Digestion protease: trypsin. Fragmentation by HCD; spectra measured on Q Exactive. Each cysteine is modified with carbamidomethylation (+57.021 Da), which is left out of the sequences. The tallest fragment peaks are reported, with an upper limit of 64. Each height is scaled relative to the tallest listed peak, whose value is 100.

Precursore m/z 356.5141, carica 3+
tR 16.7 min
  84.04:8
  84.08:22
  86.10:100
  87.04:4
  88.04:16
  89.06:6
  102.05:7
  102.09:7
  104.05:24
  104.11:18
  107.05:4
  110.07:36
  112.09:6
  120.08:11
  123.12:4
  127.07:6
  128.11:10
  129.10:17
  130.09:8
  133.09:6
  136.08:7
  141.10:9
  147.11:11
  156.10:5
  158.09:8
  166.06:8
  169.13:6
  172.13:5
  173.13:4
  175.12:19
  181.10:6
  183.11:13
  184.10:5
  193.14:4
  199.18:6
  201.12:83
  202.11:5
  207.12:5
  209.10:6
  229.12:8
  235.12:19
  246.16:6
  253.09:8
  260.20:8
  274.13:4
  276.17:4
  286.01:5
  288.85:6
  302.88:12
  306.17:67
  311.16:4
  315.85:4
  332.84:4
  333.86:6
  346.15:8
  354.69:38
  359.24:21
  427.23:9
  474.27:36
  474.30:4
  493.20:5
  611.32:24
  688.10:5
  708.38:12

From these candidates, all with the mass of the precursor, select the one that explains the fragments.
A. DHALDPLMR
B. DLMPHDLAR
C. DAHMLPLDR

Choice B (DLMPHDLAR).

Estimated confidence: almost certain, 99%
Peak annotations:
m/z 86.10: L/I immonium
m/z 88.04: a(1)
m/z 104.05: M immonium
m/z 110.07: H immonium
m/z 112.09: R-NH3 immonium
m/z 158.09: y(1)-NH3
m/z 175.12: y(1)
m/z 201.12: a(2)
m/z 207.12: int(PH-CO)
m/z 229.12: b(2)
m/z 235.12: int(PH)
m/z 246.16: y(2)
m/z 253.09: int(HD)
m/z 306.17: y(5)^2+
m/z 346.15: b(6)-H2O^2+
m/z 354.69: y(6)^2+
m/z 359.24: y(3)
m/z 474.27: y(4)
m/z 611.32: y(5)
m/z 708.38: y(6)